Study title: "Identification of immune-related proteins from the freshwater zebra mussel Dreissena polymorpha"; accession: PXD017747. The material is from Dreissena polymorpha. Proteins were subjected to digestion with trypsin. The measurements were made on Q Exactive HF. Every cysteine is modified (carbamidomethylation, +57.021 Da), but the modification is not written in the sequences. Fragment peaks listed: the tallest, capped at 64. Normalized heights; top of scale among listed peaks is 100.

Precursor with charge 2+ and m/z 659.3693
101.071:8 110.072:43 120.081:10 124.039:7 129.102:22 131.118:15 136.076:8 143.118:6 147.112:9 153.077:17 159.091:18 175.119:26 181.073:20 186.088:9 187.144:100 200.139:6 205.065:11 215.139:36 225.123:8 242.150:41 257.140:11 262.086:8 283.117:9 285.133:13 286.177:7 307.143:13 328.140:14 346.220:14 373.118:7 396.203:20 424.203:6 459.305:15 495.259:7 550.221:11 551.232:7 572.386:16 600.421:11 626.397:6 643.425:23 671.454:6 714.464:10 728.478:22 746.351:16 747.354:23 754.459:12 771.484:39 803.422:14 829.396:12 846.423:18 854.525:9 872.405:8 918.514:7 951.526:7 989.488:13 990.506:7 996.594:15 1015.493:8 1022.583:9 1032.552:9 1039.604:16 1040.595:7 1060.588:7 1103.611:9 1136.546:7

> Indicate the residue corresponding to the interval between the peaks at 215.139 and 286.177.
The residue mass of alanine (A) is 71.037, which matches the gap of 71.038.

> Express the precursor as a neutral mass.
The neutral mass is 1316.724 Da, from (m/z − 1.00728) × 2.

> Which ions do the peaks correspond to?
175.12 (y1 +R), 346.22 (y2 +K[Carbamyl]), 459.31 (y3 +I), 572.39 (y4 +L), 643.43 (y5 +A), 714.46 (y6 +A), 771.48 (y7 +G), 918.51 (y8 +M[Oxidation]), 215.14 (b2 +TI), 286.18 (b3 +A), 746.35 (b8), 626.40 (y5-NH3), 754.46 (y7-NH3), 854.53 (y8-CH4SO), 1039.60 (y10-CH4SO), 187.14 (a2)

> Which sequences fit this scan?
TIANM[Oxidation]GAALIK[Carbamyl]R
Estimated confidence: probable
Close rivals: none found